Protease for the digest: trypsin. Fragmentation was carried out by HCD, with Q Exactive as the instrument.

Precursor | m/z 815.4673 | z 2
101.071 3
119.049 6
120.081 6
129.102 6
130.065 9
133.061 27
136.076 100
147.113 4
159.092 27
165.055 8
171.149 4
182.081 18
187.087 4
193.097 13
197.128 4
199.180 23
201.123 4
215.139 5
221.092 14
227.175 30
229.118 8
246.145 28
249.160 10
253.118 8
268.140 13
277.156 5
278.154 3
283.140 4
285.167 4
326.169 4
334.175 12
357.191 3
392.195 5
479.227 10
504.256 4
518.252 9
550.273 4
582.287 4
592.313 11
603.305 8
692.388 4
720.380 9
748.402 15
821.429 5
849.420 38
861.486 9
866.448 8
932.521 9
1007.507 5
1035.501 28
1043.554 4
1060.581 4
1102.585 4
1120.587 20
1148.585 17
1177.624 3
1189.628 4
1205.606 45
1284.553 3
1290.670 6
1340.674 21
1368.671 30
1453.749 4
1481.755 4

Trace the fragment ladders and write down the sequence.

The neutral mass calculated from the precursor m/z 815.4673 and charge 2+ is 1628.920 Da.

From a start of water plus a proton (19.018), the y ions read from the C-terminal end:
y1 147.113: +128.095 = K
y2 278.154: +131.041 = M
y3 392.195: +114.041 = N
y4 479.227: +87.032 = S
y5 592.313: +113.086 = L/I
y? 748.402: +156.089 = maybe R, or G + V; order not shown
y? 861.486: +113.084 = L/I
y? 932.521: +71.035 = A
y? 1060.581: +128.060 = Q
y? 1189.628: +129.047 = E
y? 1290.670: +101.042 = T
From the last y ion up to MH+: 339.26 = a gap, not read here

The steps fix <339.26>TEQAL<156.089>LSNMK, where a mass stands for residues that they leave open. L is written for L/I.

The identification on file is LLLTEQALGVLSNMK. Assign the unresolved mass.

339.26: LLL, 339.252 by calculation
156.089: GV, 156.090 by calculation
Peptide mass: 1628.917 Da (calculated).

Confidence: very high
Matched peaks: 147.113 y1; 278.154 y2; 392.195 y3; 479.227 y4; 592.313 y5; 748.402 y7; 861.486 y8; 932.521 y9; 1060.581 y10; 1189.628 y11; 1290.670 y12; 227.175 b2; 129.102 y1-H2O; 1043.554 y10-NH3; 199.180 a2; 101.071 imm. Q